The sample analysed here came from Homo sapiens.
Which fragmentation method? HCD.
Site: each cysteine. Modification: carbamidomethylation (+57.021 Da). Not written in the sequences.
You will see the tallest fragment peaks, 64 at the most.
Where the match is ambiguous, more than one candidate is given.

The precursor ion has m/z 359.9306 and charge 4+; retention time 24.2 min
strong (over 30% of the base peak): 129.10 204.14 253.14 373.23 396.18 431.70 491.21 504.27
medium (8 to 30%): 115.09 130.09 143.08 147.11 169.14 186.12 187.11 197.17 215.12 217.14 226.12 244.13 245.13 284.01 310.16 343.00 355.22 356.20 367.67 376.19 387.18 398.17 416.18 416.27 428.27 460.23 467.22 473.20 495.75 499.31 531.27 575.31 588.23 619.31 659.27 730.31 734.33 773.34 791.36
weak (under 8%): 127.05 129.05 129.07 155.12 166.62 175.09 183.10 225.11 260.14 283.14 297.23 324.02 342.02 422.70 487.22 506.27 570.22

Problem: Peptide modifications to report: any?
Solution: None to report.

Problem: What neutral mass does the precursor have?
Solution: 1435.693 Da, the result of (m/z minus 1.00728) times 4.

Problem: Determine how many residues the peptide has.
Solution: Number of residues: 14.

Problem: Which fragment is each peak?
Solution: y1 147.11, y2 204.14, y4 376.19, y5 491.21, y6 619.31, y6^2 310.16, y7^2 367.67, y8 791.36, y8^2 396.18, y9^2 431.70, y10^2 467.22, b2 260.14, b3 373.23, b4 504.27, b5 575.31, y1-H2O 129.10, y1-NH3 130.09, y2-H2O 186.12, y2-NH3 187.11, y5-H2O 473.20, y8-H2O 773.34, y8-H2O^2 387.18, y9-H2O^2 422.70, b3-H2O 355.22, b3-NH3 356.20, internal AA-CO 115.09, internal AG 129.07, internal AA 143.08, internal ML-CO 217.14, internal DK 244.13, internal ML 245.13, internal GDKD 416.18

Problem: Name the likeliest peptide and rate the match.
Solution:
1. KMLMAAGDKDGDGK - very high, 99%

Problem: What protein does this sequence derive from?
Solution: Parvalbumin alpha (PVALB, P20472), residues 84 to 97.